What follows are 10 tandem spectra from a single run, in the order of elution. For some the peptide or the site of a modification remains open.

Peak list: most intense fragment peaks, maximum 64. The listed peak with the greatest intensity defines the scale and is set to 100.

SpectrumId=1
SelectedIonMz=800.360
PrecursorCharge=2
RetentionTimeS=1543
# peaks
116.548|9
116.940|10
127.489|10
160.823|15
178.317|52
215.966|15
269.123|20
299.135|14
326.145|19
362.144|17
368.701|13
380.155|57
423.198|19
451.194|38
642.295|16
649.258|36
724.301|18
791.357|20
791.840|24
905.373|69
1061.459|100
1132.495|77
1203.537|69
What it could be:
1. GPNGAAAGVGAQHSQDY, probability 90%
Modifications: none
Ion assignments:
y10: 1061.46
y11: 1132.50
y12: 1203.54
y8: 905.37
b5-NH3: 380.16
b6-NH3: 451.19
y5: 649.26
p-NH3++: 791.84
b3: 269.12
p-H2O++: 791.36
b4: 326.15

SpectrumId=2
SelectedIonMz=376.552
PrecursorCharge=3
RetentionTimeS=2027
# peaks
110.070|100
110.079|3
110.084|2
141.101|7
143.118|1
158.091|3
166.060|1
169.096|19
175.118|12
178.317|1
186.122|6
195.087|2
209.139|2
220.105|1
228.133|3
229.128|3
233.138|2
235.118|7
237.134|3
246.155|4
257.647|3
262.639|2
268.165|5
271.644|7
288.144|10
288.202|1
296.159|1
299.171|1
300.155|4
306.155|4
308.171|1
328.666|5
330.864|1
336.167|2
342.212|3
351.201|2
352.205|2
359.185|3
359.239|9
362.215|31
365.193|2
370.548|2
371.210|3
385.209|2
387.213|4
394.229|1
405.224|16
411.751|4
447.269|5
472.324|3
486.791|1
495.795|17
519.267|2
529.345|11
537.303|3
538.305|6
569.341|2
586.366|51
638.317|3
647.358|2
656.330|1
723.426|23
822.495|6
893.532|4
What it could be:
1. HPAVHGGILAR, probability 99%
Modifications: none
Ion assignments:
imm. H: 110.07
y6: 586.37
y7++: 362.22
y7: 723.43
int. PA: 169.10
y10++: 495.80
b4: 405.22
y1: 175.12
y5: 529.35
b3-H2O: 288.14
y3: 359.24
int. PA-CO: 141.10
b2: 235.12
b5++: 271.64
y8: 822.50
int. PAV: 268.17
b7++: 328.67
y9++: 447.27
b4-H2O: 387.21
b3: 306.16
b6++: 300.16
y8++: 411.75
y2: 246.16
y9: 893.53
int. GGI: 228.13
y4: 472.32
int. VH: 237.13
y2-NH3: 229.13
b7-H2O: 638.32
y1-NH3: 158.09
y3-NH3: 342.21
p-H2O+++: 370.55
int. VH-CO: 209.14
int. HG: 195.09
int. AVHG: 365.19
y6-NH3: 569.34
b5-H2O++: 262.64
b8++: 385.21
int. PAVHGG: 519.27
y10+++: 330.86
int. AVH: 308.17
b7: 656.33

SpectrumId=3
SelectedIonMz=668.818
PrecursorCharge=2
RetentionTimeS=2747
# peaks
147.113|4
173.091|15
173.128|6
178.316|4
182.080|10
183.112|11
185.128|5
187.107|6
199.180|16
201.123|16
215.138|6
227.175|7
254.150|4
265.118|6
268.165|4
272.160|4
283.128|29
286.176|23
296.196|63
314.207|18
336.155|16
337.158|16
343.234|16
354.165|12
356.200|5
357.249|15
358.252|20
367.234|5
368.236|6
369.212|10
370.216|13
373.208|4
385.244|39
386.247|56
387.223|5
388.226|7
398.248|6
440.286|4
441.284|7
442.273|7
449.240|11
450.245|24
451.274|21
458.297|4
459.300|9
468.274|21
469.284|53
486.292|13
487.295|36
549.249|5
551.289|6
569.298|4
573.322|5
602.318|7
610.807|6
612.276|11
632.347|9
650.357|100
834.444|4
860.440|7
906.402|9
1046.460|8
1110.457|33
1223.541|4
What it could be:
1. ILGM[Oxidation]DELSEADK, probability 65%
2. anything else, probability 35%
Ion assignments:
y10: 1110.46
a2: 199.18
y11++: 612.28
y8: 906.40
y10-CH4SO: 1046.46
b2: 227.18
b4-CH4SO: 367.23
y5: 549.25
y11: 1223.54
y1: 147.11

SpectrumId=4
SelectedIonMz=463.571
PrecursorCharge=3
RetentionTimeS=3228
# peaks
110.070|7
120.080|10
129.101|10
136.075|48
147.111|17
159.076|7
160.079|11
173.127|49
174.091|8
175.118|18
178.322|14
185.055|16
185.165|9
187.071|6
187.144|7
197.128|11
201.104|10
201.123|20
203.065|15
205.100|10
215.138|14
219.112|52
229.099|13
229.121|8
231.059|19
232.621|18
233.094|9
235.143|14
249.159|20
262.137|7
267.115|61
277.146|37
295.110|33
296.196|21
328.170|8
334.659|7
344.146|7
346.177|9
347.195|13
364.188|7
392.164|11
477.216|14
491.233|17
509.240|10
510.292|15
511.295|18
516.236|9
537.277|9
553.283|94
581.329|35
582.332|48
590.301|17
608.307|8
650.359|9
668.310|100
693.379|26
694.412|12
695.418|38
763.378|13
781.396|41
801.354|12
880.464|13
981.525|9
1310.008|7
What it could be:
1. YMITVIDAPGH[Oxidation]R, probability 55%
2. YMITVIDAP[Oxidation]GHR, probability 20%
3. anything else, probability 25%
Ion assignments (top candidate):
y6: 668.31
y5: 553.28
a2: 267.12
int. TV-CO: 173.13
imm. Y: 136.08
y7: 781.40
y5++: 277.15
b2: 295.11
int. TV: 201.12
y1: 175.12
b4-H2O: 491.23
b5-H2O: 590.30
int. IT: 215.14
y8: 880.46
y7-H2O: 763.38
int. IT-H2O: 197.13
b4: 509.24
int. MIT: 346.18
y9: 981.53
y2: 328.17
b5: 608.31
int. DA-CO: 159.08
int. IT-CO: 187.14
y6++: 334.66
imm. H: 110.07
int. DA: 187.07

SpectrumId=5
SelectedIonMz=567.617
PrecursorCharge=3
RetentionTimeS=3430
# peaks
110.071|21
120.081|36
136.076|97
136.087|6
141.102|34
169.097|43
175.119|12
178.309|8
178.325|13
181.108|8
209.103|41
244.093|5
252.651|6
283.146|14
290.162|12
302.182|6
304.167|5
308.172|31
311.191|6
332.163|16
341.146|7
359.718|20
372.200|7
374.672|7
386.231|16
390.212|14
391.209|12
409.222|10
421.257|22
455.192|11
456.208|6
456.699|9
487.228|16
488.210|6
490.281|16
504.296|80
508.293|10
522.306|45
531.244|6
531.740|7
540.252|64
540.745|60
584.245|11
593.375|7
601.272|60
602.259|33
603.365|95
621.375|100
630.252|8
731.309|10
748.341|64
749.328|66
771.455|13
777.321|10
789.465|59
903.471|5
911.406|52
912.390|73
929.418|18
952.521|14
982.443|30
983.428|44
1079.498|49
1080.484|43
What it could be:
1. HAVITVPAYFN[Ammonia-loss]DSQR, probability 70%
2. anything else, probability 30%
Ion assignments:
b6: 621.38
imm. Y: 136.08
b6-H2O: 603.37
b5-H2O: 504.30
y7: 912.39
y6: 749.33
y9++: 540.75
b8: 789.47
b5: 522.31
y8: 983.43
int. PA: 169.10
y9: 1080.48
b2: 209.10
imm. F: 120.08
int. PA-CO: 141.10
y5: 602.26
b3: 308.17
b4: 421.26
imm. H: 110.07
b7++: 359.72
y4-H2O: 487.23
int. PAY: 332.16
b8-H2O++: 386.23
y3: 390.21
b9: 952.52
b8-H2O: 771.46
y1: 175.12
b3-H2O: 290.16
y5-H2O: 584.25
y6-H2O: 731.31
y7++: 456.70
a2: 181.11
y9-H2O++: 531.74
y3-H2O: 372.20
y4-NH3: 488.21
b5-H2O++: 252.65
b6-H2O++: 302.18
b6++: 311.19

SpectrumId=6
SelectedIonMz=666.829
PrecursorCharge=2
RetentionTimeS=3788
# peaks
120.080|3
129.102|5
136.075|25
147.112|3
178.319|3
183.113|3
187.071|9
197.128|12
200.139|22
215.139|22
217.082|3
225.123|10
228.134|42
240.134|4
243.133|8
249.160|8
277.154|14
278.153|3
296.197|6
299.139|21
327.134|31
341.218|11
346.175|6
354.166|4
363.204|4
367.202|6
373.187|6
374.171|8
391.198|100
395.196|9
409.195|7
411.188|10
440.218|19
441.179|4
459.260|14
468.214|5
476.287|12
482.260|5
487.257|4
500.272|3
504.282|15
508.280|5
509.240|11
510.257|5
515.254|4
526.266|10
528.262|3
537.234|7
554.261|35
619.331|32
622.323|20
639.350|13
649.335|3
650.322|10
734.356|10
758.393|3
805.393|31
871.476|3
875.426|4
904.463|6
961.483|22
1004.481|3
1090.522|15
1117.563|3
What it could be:
1. ELEGVAN[Deamidated]PIMMK, probability 99%
Modifications: deamidation on N7; Source protein: Heat shock protein 70 family (AAT19DRAFT_9983, A0A2T0A1H5)
Ion assignments:
int. GVA: 228.13
y5: 619.33
y7: 805.39
a2: 215.14
y9: 961.48
y10: 1090.52
b2-H2O: 225.12
b4-H2O: 411.19
y6: 734.36
b2: 243.13
y3: 409.20
y8: 904.46
b5-H2O: 510.26
y1-H2O: 129.10
b3-H2O: 354.17
y2: 278.15
y1: 147.11
a5: 500.27
b5: 528.26

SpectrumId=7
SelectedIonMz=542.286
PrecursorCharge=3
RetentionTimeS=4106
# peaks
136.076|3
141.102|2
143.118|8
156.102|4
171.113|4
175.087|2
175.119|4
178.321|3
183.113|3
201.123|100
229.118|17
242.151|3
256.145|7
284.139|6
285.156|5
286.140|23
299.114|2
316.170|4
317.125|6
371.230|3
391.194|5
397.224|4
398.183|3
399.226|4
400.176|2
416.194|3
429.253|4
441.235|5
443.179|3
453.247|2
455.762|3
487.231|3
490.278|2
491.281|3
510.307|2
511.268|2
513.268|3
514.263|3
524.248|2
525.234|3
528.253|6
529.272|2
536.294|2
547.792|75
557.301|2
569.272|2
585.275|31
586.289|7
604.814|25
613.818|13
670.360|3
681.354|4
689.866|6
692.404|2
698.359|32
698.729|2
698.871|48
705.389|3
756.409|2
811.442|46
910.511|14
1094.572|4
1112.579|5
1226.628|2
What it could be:
1. DIGLNW[Oxidation]VILGHSER, probability 90%
Modifications: oxidation on W6
Ion assignments:
a2: 201.12
y9-H2O++: 547.79
y12++: 698.87
y7: 811.44
y6: 698.36
y5: 585.28
y10-H2O++: 604.81
b3: 286.14
b2: 229.12
y8: 910.51
y10++: 613.82
int. IG-CO: 143.12
int. NW[Oxidation]: 317.13
y4: 528.25
y12-H2O++: 689.87
y5-H2O++: 284.14
y9: 1112.58
y3: 391.19
int. GLN: 285.16
y9-H2O: 1094.57
int. IG: 171.11
y7-H2O++: 397.22
y1: 175.12
b4: 399.23
y11++: 670.36
a4: 371.23
int. NW[Oxidation]V: 416.19
int. GLNW[Oxidation]: 487.23
b5: 513.27
y8++: 455.76
y10: 1226.63

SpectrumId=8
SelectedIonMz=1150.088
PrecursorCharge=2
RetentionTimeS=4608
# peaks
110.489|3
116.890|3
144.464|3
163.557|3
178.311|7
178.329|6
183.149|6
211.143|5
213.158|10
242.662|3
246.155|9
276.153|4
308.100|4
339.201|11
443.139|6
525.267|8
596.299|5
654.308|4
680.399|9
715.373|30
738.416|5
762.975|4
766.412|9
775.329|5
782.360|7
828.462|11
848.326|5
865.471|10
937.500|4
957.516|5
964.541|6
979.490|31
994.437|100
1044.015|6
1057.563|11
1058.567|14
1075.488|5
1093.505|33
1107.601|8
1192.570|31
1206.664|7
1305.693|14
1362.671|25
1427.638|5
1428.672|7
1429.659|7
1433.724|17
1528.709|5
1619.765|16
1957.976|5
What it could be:
1. LVEPIQGEAGIVVPDDDYLEK, probability 99%
Modifications: none
Ion assignments:
y8: 994.44
y9: 1093.51
y18++: 979.49
y10: 1192.57
y12: 1362.67
y13: 1433.72
y15: 1619.77
int. PIQ: 339.20
b2: 213.16
b6: 680.40
b11: 1107.60
int. PIQGE: 525.27
y6: 782.36
b12: 1206.66
int. PDDD: 443.14
y19++: 1044.02
int. PI-CO: 183.15
int. PI: 211.14
y18: 1957.98
y9-H2O: 1075.49
int. PIQGEA: 596.30
y2: 276.15
b9: 937.50

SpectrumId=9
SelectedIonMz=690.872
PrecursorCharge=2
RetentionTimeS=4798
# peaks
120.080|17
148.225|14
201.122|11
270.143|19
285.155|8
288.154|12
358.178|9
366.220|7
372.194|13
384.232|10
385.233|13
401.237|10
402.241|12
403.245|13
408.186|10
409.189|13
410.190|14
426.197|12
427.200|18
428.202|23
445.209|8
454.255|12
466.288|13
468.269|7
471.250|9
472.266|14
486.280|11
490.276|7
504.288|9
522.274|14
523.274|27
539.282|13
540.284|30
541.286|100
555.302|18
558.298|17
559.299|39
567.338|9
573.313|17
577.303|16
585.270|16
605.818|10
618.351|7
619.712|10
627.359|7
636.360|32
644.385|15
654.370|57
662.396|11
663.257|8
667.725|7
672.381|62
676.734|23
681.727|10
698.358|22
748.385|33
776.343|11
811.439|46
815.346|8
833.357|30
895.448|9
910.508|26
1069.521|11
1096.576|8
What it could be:
1. GLNWVILGHSER, probability 90%
Modifications: none
Ion assignments:
y7: 811.44
y9-NH3++: 540.28
y8: 910.51
y6: 698.36
y5: 585.27
y10++: 605.82
b3: 285.16
y9: 1096.58

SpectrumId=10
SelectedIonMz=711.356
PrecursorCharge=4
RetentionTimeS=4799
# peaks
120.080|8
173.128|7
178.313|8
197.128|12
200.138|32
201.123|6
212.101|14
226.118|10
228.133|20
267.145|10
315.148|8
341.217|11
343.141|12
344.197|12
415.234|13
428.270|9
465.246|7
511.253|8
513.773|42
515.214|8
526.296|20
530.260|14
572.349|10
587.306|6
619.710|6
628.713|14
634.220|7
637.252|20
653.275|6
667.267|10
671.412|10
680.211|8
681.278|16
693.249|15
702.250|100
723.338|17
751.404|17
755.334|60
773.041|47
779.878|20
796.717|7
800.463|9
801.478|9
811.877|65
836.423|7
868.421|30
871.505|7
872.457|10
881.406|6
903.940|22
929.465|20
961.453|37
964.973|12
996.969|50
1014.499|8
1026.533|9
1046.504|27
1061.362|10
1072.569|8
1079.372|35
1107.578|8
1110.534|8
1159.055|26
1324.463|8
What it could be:
1. NLLNAPQVADAILGNNM[Oxidation]FSHYDRPR, probability 75%
2. NLLNAPQVADAILGNNMFSH[Oxidation]YDRPR, probability 20%
Ion assignments (top candidate):
y13++: 811.88
y12++: 755.33
y17++: 996.97
y20+++: 773.04
y16++: 961.45
a2: 200.14
y14++: 868.42
y18++: 1046.50
y20++: 1159.06
y15++: 903.94
b5: 526.30
y13-CH4SO++: 779.88
b2: 228.13
y12-CH4SO++: 723.34
b7: 751.40
y8-H2O++: 530.26
y17-CH4SO++: 964.97
b3: 341.22
int. PQ: 226.12
y3: 428.27
y19++: 1110.53
y18-CH4SO++: 1014.50
imm. F: 120.08
b11: 1107.58
int. PQVAD: 511.25
y21+++: 796.72
y14-CH4SO++: 836.42

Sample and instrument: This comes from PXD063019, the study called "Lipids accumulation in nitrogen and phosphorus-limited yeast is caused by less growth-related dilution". Organisms in this study: Yarrowia lipolytica and Rhodotorula toruloides. The sample: strain: IFO0880; material: cells; method: label-free data-dependent acquisition, Orbitrap Fusion Lumos. For digestion, trypsin was used. Frag. method: HCD.